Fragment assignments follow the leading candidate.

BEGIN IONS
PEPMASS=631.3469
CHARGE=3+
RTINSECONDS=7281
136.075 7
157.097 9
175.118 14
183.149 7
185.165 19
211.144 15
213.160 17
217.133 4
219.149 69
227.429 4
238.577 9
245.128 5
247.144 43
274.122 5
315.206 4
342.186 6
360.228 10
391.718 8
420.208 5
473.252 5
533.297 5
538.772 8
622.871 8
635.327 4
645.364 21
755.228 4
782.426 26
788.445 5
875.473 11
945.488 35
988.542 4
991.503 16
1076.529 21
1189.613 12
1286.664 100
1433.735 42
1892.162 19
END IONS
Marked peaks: [(175.12, "y1"), (645.36, "y6"), (782.43, "y7"), (391.72, "y7²⁺"), (945.49, "y8"), (473.25, "y8²⁺"), (1076.53, "y9"), (538.77, "y9²⁺"), (1189.61, "y10"), (1286.66, "y11"), (1433.74, "y12"), (247.14, "b2"), (360.23, "b3"), (635.33, "y11-NH3²⁺"), (219.15, "a2"), (157.10, "int. GV"), (183.15, "int. PL-CO"), (185.17, "int. VL-CO"), (211.14, "int. PL"), (213.16, "int. VL"), (217.13, "int. FP-CO"), (245.13, "int. FP"), (342.19, "int. PLM"), (136.08, "Imm-Y")]
First choice: FVLVFPLMYHSLNGVR, probability 0.99
Modified residues: none; Error: +0.5 ppm; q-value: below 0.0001; Source protein: Succinate dehydrogenase cytochrome b560 subunit, mitochondrial (Sdhc, F7FI92); Residues: 118-133; Species: Rattus norvegicus; Stretches of unproven order: F1-V2, S11-V15

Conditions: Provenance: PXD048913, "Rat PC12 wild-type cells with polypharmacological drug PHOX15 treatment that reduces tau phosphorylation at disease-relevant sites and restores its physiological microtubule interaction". The sample was prepared from Rattus norvegicus. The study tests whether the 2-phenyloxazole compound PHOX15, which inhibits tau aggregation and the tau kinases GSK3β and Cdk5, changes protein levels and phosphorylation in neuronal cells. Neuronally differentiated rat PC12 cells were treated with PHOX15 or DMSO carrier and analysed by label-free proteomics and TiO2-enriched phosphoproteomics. Digested with trypsin. Tandem mass spectra were obtained on Q Exactive.